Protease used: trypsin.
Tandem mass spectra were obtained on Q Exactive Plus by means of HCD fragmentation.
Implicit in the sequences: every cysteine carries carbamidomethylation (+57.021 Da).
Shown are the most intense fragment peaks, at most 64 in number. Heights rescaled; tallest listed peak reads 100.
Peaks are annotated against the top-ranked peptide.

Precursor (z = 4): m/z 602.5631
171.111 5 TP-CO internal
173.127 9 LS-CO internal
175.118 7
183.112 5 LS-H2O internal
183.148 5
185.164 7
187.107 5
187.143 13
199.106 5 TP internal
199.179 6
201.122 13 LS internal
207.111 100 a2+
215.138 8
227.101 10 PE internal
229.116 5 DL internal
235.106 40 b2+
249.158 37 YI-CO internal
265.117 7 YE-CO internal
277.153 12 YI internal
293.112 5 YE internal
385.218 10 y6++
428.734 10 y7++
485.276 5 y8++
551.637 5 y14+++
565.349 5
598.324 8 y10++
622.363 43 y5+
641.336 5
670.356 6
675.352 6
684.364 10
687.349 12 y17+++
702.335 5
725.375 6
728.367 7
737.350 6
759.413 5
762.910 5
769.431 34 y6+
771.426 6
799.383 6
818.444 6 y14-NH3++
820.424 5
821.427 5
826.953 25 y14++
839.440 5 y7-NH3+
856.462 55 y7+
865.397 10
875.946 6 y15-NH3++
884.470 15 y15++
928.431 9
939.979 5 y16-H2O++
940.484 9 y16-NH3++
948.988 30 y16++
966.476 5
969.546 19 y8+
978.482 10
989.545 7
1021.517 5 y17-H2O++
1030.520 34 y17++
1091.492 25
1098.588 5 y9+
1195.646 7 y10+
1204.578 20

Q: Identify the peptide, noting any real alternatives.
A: AYIYEDLRSTPELSFGVRYK [confident, 99%]

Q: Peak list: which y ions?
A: y5, y6, y7, y8, y9, y10, y14, y15, y16 and y17.

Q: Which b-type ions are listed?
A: b2.

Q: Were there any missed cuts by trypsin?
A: 2, located after R8 and R18.

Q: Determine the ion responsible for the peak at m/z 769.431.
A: That peak, m/z 769.431, is y6+: the last 6 residues (FGVRYK), charge 1+.